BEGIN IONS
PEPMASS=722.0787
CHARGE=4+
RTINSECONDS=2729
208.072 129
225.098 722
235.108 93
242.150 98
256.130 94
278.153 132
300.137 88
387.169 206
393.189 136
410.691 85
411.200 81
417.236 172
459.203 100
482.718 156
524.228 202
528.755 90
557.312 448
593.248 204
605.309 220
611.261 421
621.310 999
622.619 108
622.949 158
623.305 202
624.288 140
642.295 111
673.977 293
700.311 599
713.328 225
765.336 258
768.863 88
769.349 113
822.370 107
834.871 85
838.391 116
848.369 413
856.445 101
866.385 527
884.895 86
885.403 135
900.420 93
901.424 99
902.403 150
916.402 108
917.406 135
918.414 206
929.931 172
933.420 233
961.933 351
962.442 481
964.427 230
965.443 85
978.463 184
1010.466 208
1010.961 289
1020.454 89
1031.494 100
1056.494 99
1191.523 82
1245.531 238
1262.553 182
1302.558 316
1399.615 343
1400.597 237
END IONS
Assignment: SHPAMSPGTPGPTMGRSQGSPMDPM(+15.99)VMK (75%); SHPAMSPGTPGPTMGRSQGSPM(+15.99)DPMVMK (10%); SHPAMSPGTPGPTMGRSQGSPMDPMVM(+15.99)K (10%)
Organism: Homo sapiens
Neutral mass: 2884.286 Da
Fragment annotation (first sequence):
* 278.153 = y2
* 621.310 = y5
* 964.427 = y8
* 482.718 = y8^2
* 884.895 = y16^2
* 933.420 = y17^2
* 622.619 = y17^3
* 961.933 = y18^2
* 1010.466 = y19^2
* 673.977 = y19^3
* 225.098 = b2
* 393.189 = b4
* 524.228 = b5
* 611.261 = b6
* 765.336 = b8
* 866.385 = b9
* 1020.454 = b11
* 557.312 = y5-CH4SO
* 901.424 = y17-CH4SO^2
* 929.931 = y18-CH4SO^2
* 978.463 = y19-CH4SO^2
* 593.248 = b6-H2O
* 848.369 = b9-H2O
* 838.391 = a9
* 256.130 = internal PGT
* 300.137 = internal PAM
* 387.169 = internal PAMS
* 622.949 = y17^3 iso1
* 885.403 = y16^2 iso1
* 962.442 = y18^2 iso1
* 1010.961 = y19^2 iso1

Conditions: The sample comes from Homo sapiens. Sample conditions: strain: U2OS; treatment: untreated; time: 0 h; extract: His10-SUMO-2 conjugate purification (denaturing). The proteins had been digested by trypsin. MS2 fragmentation method: HCD.